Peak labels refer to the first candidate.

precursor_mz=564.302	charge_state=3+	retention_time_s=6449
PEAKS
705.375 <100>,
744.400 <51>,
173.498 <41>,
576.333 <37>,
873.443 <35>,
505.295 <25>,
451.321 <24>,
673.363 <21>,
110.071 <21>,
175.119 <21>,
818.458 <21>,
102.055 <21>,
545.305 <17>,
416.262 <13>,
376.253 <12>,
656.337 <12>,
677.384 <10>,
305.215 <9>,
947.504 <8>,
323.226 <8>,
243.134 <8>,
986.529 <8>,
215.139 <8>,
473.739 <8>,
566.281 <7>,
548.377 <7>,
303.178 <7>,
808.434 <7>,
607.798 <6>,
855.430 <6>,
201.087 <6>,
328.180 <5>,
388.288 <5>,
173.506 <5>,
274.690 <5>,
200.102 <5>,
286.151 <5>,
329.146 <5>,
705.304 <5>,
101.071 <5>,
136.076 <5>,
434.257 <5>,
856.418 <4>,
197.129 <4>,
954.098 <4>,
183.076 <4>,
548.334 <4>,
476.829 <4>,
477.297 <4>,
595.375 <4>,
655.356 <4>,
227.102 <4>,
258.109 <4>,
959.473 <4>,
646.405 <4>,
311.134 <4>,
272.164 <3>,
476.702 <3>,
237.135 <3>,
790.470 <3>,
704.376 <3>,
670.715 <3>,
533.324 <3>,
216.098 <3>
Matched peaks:
y1 +R 175.12
y2 +Q 303.18
y3 +L 416.26
y4 +E 545.31
y5 +Q 673.36
y6 +A 744.40
y7 +E 873.44
y8 +L 986.53
b1 +[TMTpro]-A 376.25
b2 +Q[Deamidated] 505.30
b3 +A 576.33
b4 +E 705.38
b5 +L 818.46
b6 +E 947.50
y2-NH3 286.15
y5-H2O 655.36
y5-NH3 656.34
y5-H2O++ 328.18
y7-H2O 855.43
y7-NH3 856.42
a2 477.30
a3 548.33
a4 677.38
int AQ 200.10
int Q[Deamidated]A 201.09
int EL-CO 215.14
int EL 243.13
int QE 258.11
int EAQ-H2O 311.13
int EAQ 329.15
imm Q 101.07
imm E 102.06
intact tag 305.22
Potential peptides:
#1 [TMTpro]-AQ[Deamidated]AELEAQELQR [0.99]
Formula: C65[13C]7H120N18[15N]2O26 | Monoisotopic mass: 1689.8858 Da | Matched intensity: 70% | Bonds covered: 11 of 11 | Protein match: Plectin (Plec, Q9QXS1) | Location: 1529-1540 | Organism: Mus musculus | Observed mass: 1689.884 Da

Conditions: Sampled organism(s): Mus musculus. Peptides were produced with trypsin as the protease. Setup: Orbitrap Fusion, HCD.